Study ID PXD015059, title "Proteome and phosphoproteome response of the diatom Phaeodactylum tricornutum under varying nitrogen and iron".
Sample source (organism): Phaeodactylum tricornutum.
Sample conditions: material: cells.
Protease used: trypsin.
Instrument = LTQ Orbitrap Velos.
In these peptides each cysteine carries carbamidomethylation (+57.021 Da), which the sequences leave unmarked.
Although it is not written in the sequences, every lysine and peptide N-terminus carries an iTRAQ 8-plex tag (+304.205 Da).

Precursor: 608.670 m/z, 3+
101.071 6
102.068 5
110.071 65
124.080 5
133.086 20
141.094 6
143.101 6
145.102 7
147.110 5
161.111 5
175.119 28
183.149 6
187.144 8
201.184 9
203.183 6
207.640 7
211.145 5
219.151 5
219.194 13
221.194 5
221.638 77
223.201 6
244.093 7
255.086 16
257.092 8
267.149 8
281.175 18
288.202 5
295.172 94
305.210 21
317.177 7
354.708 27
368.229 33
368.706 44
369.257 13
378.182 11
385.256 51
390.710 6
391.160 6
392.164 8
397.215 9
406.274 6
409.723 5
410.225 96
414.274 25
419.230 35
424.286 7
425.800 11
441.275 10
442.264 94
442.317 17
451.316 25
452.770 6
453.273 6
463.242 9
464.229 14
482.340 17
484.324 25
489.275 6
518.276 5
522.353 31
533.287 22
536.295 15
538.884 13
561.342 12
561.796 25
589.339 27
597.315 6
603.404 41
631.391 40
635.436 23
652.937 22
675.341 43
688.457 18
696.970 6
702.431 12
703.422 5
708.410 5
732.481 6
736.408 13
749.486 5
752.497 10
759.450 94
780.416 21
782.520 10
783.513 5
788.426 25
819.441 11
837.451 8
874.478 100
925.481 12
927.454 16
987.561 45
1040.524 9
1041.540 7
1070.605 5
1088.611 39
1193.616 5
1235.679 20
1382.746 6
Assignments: 175.119 is y1 +R, 288.202 is y2 +I, 385.256 is y3 +P, 484.324 is y4 +V, 631.391 is y5 +F, 702.431 is y6 +A, 759.450 is y7 +G, 874.478 is y8 +D, 987.561 is y9 +L, 1088.611 is y10 +T, 1235.679 is y11 +F, 1382.746 is y12 +F, 221.638 is b1 2+ +H, 589.339 is b2 +F, 295.172 is b2 2+, 736.408 is b3 +F, 368.706 is b3 2+, 837.451 is b4 +T, 419.230 is b4 2+, 533.287 is b6 2+ +LD, 561.796 is b7 2+ +G, 1193.616 is b8 +A, 597.315 is b8 2+, 368.229 is y3-NH3, 1070.605 is y10-H2O, 536.295 is y10-NH3 2+, 819.441 is b4-H2O, 410.225 is b4-H2O 2+, 414.274 is a1, 561.342 is a2, 708.410 is a3, 183.149 is internal-PI-CO, 211.145 is internal-PI, 244.093 is internal-DGA, 391.160 is internal-DGAF, 110.071 is immonium H, 305.210 is intact tag
Putative peptide: HFFTLDGAFVPIR (0.99)
Bond coverage: 12 of 12
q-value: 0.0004
Organism: Phaeodactylum tricornutum
Observed mass: 1822.988 Da